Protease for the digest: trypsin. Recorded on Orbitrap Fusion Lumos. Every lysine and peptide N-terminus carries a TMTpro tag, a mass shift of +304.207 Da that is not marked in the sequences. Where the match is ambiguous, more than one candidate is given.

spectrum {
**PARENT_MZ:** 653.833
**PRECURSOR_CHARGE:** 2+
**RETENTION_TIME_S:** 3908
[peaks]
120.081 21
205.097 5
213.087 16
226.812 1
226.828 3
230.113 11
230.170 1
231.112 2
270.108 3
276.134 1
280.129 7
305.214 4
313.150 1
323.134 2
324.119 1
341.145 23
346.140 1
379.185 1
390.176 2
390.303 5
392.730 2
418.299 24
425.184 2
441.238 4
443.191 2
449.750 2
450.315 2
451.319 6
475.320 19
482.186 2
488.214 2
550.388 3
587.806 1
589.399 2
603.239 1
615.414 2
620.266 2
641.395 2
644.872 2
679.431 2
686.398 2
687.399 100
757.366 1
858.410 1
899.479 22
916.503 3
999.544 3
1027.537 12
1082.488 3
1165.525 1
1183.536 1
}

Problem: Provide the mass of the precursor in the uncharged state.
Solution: That works out to 1305.651 Da: (m/z − 1.00728) × 2.

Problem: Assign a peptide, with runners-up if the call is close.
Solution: LGPDPDQFGG (confidence 0.99)

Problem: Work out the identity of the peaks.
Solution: 280.129 y3 +FGG, 620.266 y6 +PDQ, 418.299 b1 +L, 475.320 b2 +G, 687.399 b4 +PD, 899.479 b6 +PD, 1027.537 b7 +Q, 390.176 y4-H2O, 603.239 y6-NH3, 390.303 a1, 999.544 a7, 205.097 internal FG, 213.087 internal PD, 270.108 internal GPD, 276.134 internal QF, 341.145 internal PDQ, 488.214 internal PDQF, 120.081 immonium F, 305.214 intact tag

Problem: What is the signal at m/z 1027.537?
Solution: The signal at m/z 1027.537 corresponds to b7, namely the first 7 residues (LGPDPDQ), charge 1+.

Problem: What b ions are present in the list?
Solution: b1, b2, b4, b6 and b7.